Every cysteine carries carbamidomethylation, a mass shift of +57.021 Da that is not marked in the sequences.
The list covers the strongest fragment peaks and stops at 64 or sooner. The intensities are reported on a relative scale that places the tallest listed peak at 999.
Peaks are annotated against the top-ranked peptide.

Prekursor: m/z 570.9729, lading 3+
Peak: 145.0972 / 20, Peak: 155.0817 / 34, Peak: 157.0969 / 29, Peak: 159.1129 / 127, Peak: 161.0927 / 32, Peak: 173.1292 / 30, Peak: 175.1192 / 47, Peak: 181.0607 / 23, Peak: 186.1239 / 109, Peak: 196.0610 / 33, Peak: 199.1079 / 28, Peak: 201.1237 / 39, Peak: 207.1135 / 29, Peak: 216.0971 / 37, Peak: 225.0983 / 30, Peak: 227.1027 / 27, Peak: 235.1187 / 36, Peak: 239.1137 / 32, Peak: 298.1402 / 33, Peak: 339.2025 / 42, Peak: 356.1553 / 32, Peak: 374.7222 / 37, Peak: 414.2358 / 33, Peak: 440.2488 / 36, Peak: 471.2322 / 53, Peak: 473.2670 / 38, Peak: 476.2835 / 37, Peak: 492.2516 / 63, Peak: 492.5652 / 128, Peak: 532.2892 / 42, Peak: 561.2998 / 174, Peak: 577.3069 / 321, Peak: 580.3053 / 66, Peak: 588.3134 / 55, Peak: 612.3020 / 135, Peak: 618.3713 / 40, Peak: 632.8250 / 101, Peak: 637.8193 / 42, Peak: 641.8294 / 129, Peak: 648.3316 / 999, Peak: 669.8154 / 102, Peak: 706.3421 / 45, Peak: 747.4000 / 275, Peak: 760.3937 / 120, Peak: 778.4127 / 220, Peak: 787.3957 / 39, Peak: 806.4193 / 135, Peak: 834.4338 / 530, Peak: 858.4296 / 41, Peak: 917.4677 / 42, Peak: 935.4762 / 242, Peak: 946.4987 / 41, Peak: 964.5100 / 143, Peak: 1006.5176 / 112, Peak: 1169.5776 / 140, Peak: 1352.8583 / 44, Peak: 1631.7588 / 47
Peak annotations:
- 561.30: y5+
- 648.33: y6+ +S
- 747.40: y7+ +V
- 834.43: y8+ +S
- 935.48: y9+ +T
- 1006.52: y10+ +A
- 1169.58: y11+ +Y
- 806.42: y15++
- 157.10: b2+ +VG
- 414.24: b4+ +KE
- 964.51: b9+
- 532.29: b10++ +V
- 917.47: y9-H2O+
- 199.11: b4-NH3++
- 946.50: b9-H2O+
- 173.13: int. SL-CO
- 186.12: int. GK
- 201.12: int. SL
Ranked matches:
1. VGKEKYATSVSERSLG [0.99]
PTMs: none; Chemical formula: C73H123N21O26; Monoisotopic mass: 1709.8948 Da; Mass error: +1.2 ppm; Matched intensity: 55%; Taxon: Mus musculus

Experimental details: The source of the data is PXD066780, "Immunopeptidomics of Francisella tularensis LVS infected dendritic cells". There was no protease digestion in this experiment. Tandem mass spectra were obtained on Q Exactive.